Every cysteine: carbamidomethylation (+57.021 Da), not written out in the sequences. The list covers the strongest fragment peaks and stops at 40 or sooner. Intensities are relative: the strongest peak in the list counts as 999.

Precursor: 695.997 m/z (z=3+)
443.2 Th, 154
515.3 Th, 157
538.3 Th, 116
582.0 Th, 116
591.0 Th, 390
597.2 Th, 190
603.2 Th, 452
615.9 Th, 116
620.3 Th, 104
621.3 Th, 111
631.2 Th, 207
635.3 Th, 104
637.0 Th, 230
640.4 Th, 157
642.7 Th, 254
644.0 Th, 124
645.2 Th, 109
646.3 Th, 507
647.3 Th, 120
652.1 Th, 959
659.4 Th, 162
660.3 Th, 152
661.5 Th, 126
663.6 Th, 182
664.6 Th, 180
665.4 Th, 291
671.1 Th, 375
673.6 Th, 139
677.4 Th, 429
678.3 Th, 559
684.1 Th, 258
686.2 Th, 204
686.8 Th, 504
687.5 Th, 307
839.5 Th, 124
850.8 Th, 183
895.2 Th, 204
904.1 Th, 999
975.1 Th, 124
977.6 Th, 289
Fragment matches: y12²⁺ 686.2, y17²⁺ 975.1, b9²⁺ 515.3, b14²⁺ 839.5, b15²⁺ 904.1, b15³⁺ 603.2, b16²⁺ 977.6, b16³⁺ 652.1, b17³⁺ 671.1
Rank 1: HLIIHTGEKPYNCNEFGG - good, 90%
PTMs: only the fixed ones | Formula: C92H136N26O28S | Calculated mass: 2084.9738 Da | Intensity explained: 35% | Bonds covered: 7 of 17 | Observed mass: 2084.969 Da | Peptide ends: one end was not made by the enzyme | Order not shown by the fragments: L2-T6, G7-K9, P10-N14

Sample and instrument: Spectra from Orbitrap Fusion ETD, fragmentation method CID. Fragment masses are of low resolution, good to about 0.5 m/z. Origin: chemical peptide synthesis.